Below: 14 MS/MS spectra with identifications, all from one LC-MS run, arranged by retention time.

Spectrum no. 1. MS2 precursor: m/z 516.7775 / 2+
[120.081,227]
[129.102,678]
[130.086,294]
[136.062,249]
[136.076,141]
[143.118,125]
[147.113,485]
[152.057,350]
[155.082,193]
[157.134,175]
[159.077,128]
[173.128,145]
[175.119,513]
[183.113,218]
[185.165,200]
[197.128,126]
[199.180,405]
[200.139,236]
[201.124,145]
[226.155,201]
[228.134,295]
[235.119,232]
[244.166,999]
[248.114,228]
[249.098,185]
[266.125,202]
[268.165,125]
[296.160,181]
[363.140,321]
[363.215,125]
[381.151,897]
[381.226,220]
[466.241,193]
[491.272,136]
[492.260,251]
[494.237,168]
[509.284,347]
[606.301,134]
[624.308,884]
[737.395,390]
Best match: [Gln->pyro-Glu]-QALIDQHPK, 99%
Modifications: cyclisation to pyroglutamate on the N-terminus
Monoisotopic mass: 1031.5400 Da
Protein match: Proline/betaine transporter (MFS-family transporter) (proP, B4F186)
Taxon: Proteus mirabilis
Explained peaks: y1 (147.11); y2 (244.17); y3 (381.23); y4 (509.28); y5 (624.31); y6 (737.40); b3 (296.16); y1-H2O (129.10); y1-NH3 (130.09); y2-H2O (226.16); y3-H2O (363.22); y4-H2O (491.27); y4-NH3 (492.26); y5-H2O (606.30); a2 (155.08); a3 (268.17); int. DQH (381.15); int. IDQH (494.24)

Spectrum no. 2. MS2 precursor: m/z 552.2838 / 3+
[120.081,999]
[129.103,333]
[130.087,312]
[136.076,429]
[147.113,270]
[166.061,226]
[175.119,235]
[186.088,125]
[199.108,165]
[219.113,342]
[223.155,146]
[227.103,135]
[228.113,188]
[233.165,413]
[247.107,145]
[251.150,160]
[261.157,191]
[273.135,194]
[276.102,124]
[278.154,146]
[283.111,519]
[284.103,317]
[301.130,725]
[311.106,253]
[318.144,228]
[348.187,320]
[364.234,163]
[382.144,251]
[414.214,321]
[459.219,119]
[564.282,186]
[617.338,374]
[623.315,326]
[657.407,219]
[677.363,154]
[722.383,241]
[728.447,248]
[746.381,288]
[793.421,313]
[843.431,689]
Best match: YHIIHNAELANTMK, 99%
Modifications: none
Monoisotopic mass: 1653.8297 Da
Protein match: CDP-diacylglycerol--serine O-phosphatidyltransferase (pssA, B4EUX8)
Taxon: Proteus mirabilis
Explained peaks: y1 (147.11); y2 (278.15); y5 (564.28); y6 (677.36); b2 (301.13); b3 (414.21); y1-H2O (129.10); y1-NH3 (130.09); a2 (273.14); int. HII (364.23); immonium Y (136.08)
Apparently also in the isolation window: M[Oxidation]YAVFQSGGK [z=2] - y3 (261.16); b2 (311.11); y4 (348.19); b3 (382.14); y6 (623.32); y7 (722.38); y8 (793.42)

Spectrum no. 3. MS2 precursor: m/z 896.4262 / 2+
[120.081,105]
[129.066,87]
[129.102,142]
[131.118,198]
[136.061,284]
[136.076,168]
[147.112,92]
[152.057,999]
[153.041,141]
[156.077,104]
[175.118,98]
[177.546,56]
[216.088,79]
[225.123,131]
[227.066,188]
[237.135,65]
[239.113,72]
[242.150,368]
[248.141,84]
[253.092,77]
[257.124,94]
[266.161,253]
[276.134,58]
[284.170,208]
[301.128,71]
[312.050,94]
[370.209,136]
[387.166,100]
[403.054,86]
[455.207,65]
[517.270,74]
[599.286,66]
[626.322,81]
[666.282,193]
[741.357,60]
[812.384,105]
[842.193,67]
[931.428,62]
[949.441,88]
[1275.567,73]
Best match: IQQFYYHADNLDHK, 99%
Modifications: none
Monoisotopic mass: 1790.8376 Da
Protein match: ATP-dependent RNA helicase SrmB (srmB, B4F056)
Taxon: Proteus mirabilis
Explained peaks: y1 (147.11); y2 (284.17); y5 (626.32); y6 (741.36); y7 (812.38); y8 (949.44); y10 (1275.57); b2 (242.15); b3 (370.21); b4 (517.27); y1-H2O (129.10); y2-H2O (266.16); y8-H2O (931.43); b2-NH3 (225.12); immonium F (120.08); immonium Y (136.08)

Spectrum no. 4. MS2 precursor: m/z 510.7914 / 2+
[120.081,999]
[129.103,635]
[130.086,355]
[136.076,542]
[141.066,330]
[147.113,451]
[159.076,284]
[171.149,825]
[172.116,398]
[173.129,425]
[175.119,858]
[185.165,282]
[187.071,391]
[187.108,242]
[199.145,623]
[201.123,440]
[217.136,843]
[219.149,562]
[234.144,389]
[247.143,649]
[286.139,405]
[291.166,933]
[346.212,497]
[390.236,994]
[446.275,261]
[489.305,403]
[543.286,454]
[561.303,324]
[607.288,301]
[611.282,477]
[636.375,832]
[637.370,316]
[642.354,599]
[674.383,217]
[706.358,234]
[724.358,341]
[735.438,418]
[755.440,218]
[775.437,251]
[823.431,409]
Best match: ADVVFVVGSK, 99%
Modifications: none
Monoisotopic mass: 1019.5651 Da
Protein match: 4-hydroxy-3-methylbut-2-enyl diphosphate reductase (ispH, B4F2T8)
Taxon: Proteus mirabilis
Explained peaks: y1 (147.11); y2 (234.14); y3 (291.17); y4 (390.24); y5 (489.31); y6 (636.38); y7 (735.44); b2 (187.07); b3 (286.14); y1-H2O (129.10); y1-NH3 (130.09); a2 (159.08); int. VVF (346.21); immonium F (120.08)

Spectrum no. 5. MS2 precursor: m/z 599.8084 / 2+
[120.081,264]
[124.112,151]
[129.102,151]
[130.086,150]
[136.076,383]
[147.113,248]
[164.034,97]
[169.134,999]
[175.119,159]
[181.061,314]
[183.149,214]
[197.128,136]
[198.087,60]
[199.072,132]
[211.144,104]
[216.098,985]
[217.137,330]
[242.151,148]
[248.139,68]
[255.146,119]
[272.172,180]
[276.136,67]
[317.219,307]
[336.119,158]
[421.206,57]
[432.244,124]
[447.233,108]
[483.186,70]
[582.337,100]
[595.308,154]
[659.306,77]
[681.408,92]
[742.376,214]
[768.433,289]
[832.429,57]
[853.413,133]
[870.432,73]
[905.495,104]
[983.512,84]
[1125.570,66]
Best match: SQIQFYDGIK, 99%
Modifications: none
Monoisotopic mass: 1197.6030 Da
Protein match: Ribonucleoside-diphosphate reductase (nrdA, B4EZ31)
Taxon: Proteus mirabilis
Explained peaks: y1 (147.11); y3 (317.22); y4 (432.24); y5 (595.31); y6 (742.38); y7 (870.43); y8 (983.51); b2 (216.10); y1-H2O (129.10); y1-NH3 (130.09); y7-NH3 (853.41); b2-H2O (198.09); b2-NH3 (199.07); int. QI (242.15); int. QF-CO (248.14); int. QF (276.14); int. YDG (336.12); int. FYDG (483.19); immonium F (120.08); immonium Y (136.08)

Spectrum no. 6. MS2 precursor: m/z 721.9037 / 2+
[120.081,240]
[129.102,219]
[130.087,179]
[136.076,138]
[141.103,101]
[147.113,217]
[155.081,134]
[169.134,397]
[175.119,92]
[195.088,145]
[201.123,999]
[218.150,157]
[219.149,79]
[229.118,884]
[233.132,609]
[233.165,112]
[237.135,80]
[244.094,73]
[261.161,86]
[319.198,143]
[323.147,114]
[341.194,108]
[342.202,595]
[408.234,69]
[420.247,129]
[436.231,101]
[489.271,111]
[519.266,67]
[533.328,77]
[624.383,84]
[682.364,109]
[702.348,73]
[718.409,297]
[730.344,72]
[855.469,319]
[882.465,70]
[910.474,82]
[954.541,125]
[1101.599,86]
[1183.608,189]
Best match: DILFVHGQITTAK, 99%
Modifications: none
Monoisotopic mass: 1441.7929 Da
Protein match: Pyrimidine/purine nucleotide 5'-monophosphate nucleosidase (PMI2297, B4F2E5)
Taxon: Proteus mirabilis
Explained peaks: y1 (147.11); y2 (218.15); y3 (319.20); y4 (420.25); y5 (533.33); y7 (718.41); y8 (855.47); y9 (954.54); y10 (1101.60); b2 (229.12); b3 (342.20); b4 (489.27); b8 (910.47); y1-H2O (129.10); y1-NH3 (130.09); a2 (201.12); int. HG (195.09); int. LF-CO (233.17); int. VH (237.14); int. LF (261.16); int. HGQ (323.15); int. HGQI (436.23); immonium F (120.08)
Apparently also in the isolation window: M[Oxidation]IPGFEEGLIGHK [z=2] - y3 (341.19); y6 (624.38); y8 (882.47); y11 (1183.61)

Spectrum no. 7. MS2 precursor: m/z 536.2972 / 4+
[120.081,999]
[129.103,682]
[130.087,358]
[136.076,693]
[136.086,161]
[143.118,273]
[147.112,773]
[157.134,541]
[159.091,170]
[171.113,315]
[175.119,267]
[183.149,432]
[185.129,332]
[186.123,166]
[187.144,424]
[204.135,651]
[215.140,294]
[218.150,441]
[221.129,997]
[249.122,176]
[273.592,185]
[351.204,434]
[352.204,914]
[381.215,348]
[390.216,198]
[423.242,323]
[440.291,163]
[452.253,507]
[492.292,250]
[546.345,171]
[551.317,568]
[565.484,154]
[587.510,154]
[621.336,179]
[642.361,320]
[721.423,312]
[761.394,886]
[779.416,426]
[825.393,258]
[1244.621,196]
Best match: RPSISTHLLGSNASGIVAYAK, 90%
Modifications: none
Monoisotopic mass: 2141.1593 Da
Protein match: Universal stress protein (uspG1, B4EX84)
Taxon: Proteus mirabilis
Explained peaks: y1 (147.11); y2 (218.15); y3 (381.22); y4 (452.25); y5 (551.32); y7 (721.42); b6 (642.36); b7 (779.42); b7++ (390.22); y1-H2O (129.10); y1-NH3 (130.09); b7-H2O (761.39); immonium Y (136.08)

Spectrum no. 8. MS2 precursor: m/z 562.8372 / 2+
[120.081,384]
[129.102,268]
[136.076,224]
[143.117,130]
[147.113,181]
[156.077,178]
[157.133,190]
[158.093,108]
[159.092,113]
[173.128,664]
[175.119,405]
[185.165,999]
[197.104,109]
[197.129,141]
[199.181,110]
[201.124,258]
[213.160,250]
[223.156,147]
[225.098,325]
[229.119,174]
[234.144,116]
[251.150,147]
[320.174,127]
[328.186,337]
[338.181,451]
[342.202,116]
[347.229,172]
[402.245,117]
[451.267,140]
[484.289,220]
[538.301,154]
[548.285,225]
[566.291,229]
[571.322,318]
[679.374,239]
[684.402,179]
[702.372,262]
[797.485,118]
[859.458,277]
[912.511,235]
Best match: VLDLISHISK, 99%
Modifications: none
Monoisotopic mass: 1123.6601 Da
Protein match: Glyceraldehyde-3-phosphate dehydrogenase (gapA, B4EXT7)
Taxon: Proteus mirabilis
Explained peaks: y1 (147.11); y2 (234.14); y3 (347.23); y4 (484.29); y5 (571.32); y6 (684.40); y7 (797.49); y8 (912.51); b2 (213.16); b3 (328.19); y1-H2O (129.10); a2 (185.17); int. ISH-H2O (320.17); int. ISH (338.18); int. LDL (342.20); int. LISH (451.27)

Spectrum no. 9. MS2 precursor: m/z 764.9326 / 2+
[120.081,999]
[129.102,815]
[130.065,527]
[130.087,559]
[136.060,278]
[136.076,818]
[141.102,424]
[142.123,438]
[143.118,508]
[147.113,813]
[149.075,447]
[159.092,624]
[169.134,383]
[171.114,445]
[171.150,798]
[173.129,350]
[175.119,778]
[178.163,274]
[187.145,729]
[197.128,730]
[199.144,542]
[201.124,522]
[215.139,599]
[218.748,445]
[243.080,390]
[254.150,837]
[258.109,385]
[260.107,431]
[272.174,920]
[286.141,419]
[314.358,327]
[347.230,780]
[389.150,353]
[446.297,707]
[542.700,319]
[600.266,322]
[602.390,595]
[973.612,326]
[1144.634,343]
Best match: LTGLDGEQIGVVSLK, 90%
Modifications: none
Monoisotopic mass: 1527.8508 Da
Protein match: Translation initiation factor IF-3 (infC, B4ETK7)
Taxon: Proteus mirabilis
Explained peaks: y1 (147.11); y3 (347.23); y4 (446.30); y6 (602.39); y11 (1144.63); b2 (215.14); y1-H2O (129.10); y1-NH3 (130.09); b2-H2O (197.13); b3-H2O (254.15); a2 (187.15); int. GLD (286.14)

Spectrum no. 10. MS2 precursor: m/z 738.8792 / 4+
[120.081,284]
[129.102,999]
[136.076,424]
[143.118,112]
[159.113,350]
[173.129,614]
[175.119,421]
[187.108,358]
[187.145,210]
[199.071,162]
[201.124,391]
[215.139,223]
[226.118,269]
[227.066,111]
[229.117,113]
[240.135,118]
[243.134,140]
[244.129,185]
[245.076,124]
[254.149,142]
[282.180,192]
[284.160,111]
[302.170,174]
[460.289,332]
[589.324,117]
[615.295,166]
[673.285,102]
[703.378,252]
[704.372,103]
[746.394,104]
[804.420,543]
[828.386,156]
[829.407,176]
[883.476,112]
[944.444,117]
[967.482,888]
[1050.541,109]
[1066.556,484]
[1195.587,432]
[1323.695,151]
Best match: VSITGLGSHYIDTVADKEVYTNETALR, 90%
Modifications: none
Monoisotopic mass: 2951.4876 Da
Protein match: Putative glucose-6-phosphate 1-epimerase (PMI1505, B4EXT8)
Taxon: Proteus mirabilis
Explained peaks: y1 (175.12); y4 (460.29); y5 (589.32); y6 (703.38); y7 (804.42); y8 (967.48); y9 (1066.56); y10 (1195.59); y11 (1323.70); b2 (187.11); b3-H2O (282.18); a2 (159.11); int. SI-CO (173.13); int. IT-CO (187.15); int. SI (201.12); int. IT (215.14); int. ID (229.12); int. DK (244.13); int. SIT-H2O (284.16); int. SIT (302.17); immonium Y (136.08)

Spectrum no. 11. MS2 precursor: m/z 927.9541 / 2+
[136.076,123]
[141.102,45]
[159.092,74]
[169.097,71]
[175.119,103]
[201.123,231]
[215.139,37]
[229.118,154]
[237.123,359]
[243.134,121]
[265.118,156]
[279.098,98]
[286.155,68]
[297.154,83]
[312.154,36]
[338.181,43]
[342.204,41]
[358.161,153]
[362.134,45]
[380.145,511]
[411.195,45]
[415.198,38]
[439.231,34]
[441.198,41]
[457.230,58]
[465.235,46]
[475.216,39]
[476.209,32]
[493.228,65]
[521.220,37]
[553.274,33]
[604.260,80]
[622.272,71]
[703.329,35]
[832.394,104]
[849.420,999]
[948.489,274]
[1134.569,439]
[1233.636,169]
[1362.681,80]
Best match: TYDLEVWVPAQNTYR, 99%
Modifications: none
Monoisotopic mass: 1853.8948 Da
Protein match: Serine--tRNA ligase (serS, B4EV93)
Taxon: Proteus mirabilis
Explained peaks: y1 (175.12); y2 (338.18); y3 (439.23); y4 (553.27); y7 (849.42); y8 (948.49); y9 (1134.57); y10 (1233.64); y11 (1362.68); b2 (265.12); b3 (380.15); b4 (493.23); b5 (622.27); y7-NH3 (832.39); b3-H2O (362.13); b4-H2O (475.22); b5-H2O (604.26); b6-H2O (703.33); a2 (237.12); a4 (465.24); int. PA-CO (141.10); int. PA (169.10); int. DL-CO (201.12); int. LE-CO (215.14); int. DL (229.12); int. LE (243.13); int. YD (279.10); int. VW (286.16); int. PAQ (297.15); int. LEV (342.20); int. DLE (358.16); int. PAQN (411.20); int. EVW (415.20); int. DLEV (457.23); int. YDLE (521.22); immonium Y (136.08); immonium W (159.09)

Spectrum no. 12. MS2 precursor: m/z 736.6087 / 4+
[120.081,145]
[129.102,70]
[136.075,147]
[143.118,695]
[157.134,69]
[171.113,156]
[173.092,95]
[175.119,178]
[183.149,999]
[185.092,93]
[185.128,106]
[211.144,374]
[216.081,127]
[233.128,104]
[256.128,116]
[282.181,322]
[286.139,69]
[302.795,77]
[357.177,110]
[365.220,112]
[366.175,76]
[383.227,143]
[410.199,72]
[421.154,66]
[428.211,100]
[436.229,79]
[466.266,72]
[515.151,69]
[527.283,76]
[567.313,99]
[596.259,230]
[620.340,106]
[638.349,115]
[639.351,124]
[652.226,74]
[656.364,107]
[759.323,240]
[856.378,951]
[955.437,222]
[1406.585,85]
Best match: GIPIATTTAVALVEHHDM[Oxidation]DVPYC[Carbamidomethyl]FNR, 90%
Modifications: oxidation on M18 and carbamidomethylation on C23
Monoisotopic mass: 2942.4055 Da
Protein match: Orotate phosphoribosyltransferase (pyrE, B4F0W4)
Taxon: Proteus mirabilis
Explained peaks: y1 (175.12); y3 (436.23); y4 (596.26); y5 (759.32); y6 (856.38); y7 (955.44); b2 (171.11); a2 (143.12); int. IA-CO (157.13); int. AT (173.09); int. IP-CO (183.15); int. IA (185.13); int. IP (211.14); int. PIA (282.18); int. VEH (366.18); int. PIAT (383.23); int. PYC[Carbamidomethyl] (421.15); int. HDM[Oxidation]D (515.15); immonium F (120.08); immonium Y (136.08)

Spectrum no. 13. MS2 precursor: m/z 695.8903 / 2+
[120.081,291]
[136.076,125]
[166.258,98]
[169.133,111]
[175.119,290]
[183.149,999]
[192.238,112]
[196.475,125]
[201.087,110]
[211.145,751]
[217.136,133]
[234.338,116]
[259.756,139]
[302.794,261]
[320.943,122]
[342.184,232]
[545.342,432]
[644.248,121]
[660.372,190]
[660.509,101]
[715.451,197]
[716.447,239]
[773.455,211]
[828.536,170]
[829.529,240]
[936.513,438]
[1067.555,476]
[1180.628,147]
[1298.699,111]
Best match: IPIMYLDVLASR, 99%
Modifications: none
Monoisotopic mass: 1389.7690 Da
Protein match: Esterase (yafA, B4EUU8)
Taxon: Proteus mirabilis
Explained peaks: y1 (175.12); y5 (545.34); y6 (660.37); y7 (773.46); y8 (936.51); y9 (1067.56); y10 (1180.63); b2 (211.15); a2 (183.15); int. PIM (342.18); immonium Y (136.08)

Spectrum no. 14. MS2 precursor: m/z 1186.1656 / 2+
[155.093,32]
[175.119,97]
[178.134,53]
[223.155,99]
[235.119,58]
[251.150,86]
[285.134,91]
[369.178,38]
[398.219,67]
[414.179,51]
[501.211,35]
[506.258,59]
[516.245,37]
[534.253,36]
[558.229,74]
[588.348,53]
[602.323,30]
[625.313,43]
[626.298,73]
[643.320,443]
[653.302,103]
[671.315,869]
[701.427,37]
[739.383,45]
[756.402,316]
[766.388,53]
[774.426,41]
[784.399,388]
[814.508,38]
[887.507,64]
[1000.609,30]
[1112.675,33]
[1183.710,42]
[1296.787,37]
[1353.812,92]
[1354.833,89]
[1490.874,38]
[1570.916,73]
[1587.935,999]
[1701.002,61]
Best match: LGSEFHIPHGLANALLISNVIR, 99%
Modifications: none
Monoisotopic mass: 2370.3172 Da
Protein match: Aldehyde-alcohol dehydrogenase (adhE, B4EXR9)
Taxon: Proteus mirabilis
Explained peaks: y1 (175.12); y5 (588.35); y6 (701.43); y7 (814.51); y10 (1112.68); y11 (1183.71); y12 (1296.79); y13 (1353.81); y14 (1490.87); y15 (1587.94); y16 (1701.00); b5 (534.25); b6 (671.32); b7 (784.40); y15-NH3 (1570.92); b4-H2O (369.18); b5-H2O (516.25); b6-H2O (653.30); b7-H2O (766.39); a5 (506.26); a6 (643.32); a7 (756.40); int. HI-CO (223.16); int. PH (235.12); int. HI (251.15); int. FH (285.13); int. FHI (398.22)

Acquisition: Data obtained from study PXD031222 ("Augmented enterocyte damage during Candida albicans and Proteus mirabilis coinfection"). The study covers Candida albicans and Proteus mirabilis HI4320. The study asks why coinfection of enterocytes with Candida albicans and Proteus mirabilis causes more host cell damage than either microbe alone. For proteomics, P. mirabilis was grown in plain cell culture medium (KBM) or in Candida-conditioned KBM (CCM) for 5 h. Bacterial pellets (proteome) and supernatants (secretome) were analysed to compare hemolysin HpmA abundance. Sample details: strain: HI4320; medium: KBM cell culture medium; treatment: none (unconditioned medium); time: 5 h. Digestion: trypsin. The instrument used was Q Exactive HF.